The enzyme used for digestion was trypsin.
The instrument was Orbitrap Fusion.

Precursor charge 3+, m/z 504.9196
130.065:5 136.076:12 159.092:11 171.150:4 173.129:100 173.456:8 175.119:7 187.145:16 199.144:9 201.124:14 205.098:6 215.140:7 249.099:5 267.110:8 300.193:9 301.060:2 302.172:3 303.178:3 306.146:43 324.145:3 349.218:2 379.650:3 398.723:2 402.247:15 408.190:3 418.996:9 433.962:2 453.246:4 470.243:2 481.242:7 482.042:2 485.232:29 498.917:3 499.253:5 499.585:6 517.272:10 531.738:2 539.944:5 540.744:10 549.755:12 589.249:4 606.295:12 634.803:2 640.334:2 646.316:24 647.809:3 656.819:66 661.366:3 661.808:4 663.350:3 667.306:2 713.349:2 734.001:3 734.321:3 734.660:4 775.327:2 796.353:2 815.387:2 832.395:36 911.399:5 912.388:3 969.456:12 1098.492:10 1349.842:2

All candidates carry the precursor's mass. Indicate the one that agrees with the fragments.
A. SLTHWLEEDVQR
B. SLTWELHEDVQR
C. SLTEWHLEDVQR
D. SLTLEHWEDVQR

Result: D, SLTLEHWEDVQR. Count of matched b and y ions: 10 for A, 10 for B, 10 for C and 14 for D.

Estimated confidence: 0.99
Ion assignments:
- a2, 173.129
- y10(2+), 656.819
- y6, 832.395
- y7(2+), 485.232
- y5, 646.316
- int. LT-CO, 187.145
- y3, 402.247
- b2, 201.124
- y9(2+), 606.295
- y8(2+), 549.755
- y7, 969.456
- Imm-W, 159.092
- y8-H2O(2+), 540.744
- y4, 517.272
- y8, 1098.492
- int. EH, 267.110
- int. TLEH, 481.242
- y1, 175.119
- int. LT, 215.140
- prec-H2O(3+) 2nd isotope, 499.585
- prec-H2O(3+) isotope, 499.253
- int. EH-H2O, 249.099
- y2, 303.178
- b6-H2O, 663.350
- y6-NH3(2+), 408.190
- prec-H2O(3+), 498.917
- int. HW, 324.145
- y10-H2O(2+), 647.809
- b3, 302.172